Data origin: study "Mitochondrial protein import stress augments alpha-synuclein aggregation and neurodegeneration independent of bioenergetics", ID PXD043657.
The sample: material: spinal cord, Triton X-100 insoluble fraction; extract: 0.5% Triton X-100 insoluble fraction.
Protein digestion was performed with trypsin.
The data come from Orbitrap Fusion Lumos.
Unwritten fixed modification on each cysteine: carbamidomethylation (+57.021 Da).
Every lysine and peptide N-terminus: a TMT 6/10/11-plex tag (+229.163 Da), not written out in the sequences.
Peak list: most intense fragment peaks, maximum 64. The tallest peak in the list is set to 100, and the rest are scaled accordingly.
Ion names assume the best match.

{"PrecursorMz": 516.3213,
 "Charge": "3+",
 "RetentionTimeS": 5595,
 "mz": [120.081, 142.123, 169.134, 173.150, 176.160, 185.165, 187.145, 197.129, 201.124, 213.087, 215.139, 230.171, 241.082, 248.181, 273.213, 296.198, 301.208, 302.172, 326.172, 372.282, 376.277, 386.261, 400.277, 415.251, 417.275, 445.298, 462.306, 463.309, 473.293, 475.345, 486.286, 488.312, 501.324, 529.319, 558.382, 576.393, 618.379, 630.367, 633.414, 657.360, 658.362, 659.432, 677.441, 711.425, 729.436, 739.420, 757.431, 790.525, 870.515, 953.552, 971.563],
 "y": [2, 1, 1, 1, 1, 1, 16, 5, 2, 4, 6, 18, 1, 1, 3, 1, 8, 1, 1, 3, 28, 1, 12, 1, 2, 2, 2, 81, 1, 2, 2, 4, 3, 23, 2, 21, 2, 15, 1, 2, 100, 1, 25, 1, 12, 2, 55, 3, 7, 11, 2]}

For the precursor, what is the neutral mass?
Evaluating 3 × (m/z − 1.00728) gives 1545.942 Da.

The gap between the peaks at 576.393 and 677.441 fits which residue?
Observed 101.048, residue mass 101.048, matched to threonine (T).

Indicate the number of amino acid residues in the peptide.
The peptide has 10 residues.

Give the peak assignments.
internal-IT-CO = 187.145, internal-IT-H2O = 197.129, internal-IS = 201.124, internal-IT = 215.139, tag ion = 230.171, a1 = 273.213, b1 = 301.208, internal-TIS = 302.172, a2 = 372.282, y1 = 376.277, b2 = 400.277, y6^2 = 445.298, y2 = 463.309, a3 = 501.324, b3 = 529.319, y3-H2O = 558.382, y3 = 576.393, a4 = 630.367, b4 = 658.362, y4-H2O = 659.432, y4 = 677.441, a5 = 729.436, b5-H2O = 739.420, b5 = 757.431, y5 = 790.525, b6 = 870.515, b7-H2O = 953.552, b7 = 971.563

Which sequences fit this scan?
AVEEVITISK
Confidence in the match: 0.99

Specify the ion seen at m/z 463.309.
The identity of the m/z 463.309 peak is y2: the last 2 residues (SK), charge 1+.

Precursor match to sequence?
The theoretical m/z is 516.3201, which gives an error of +2.4 ppm.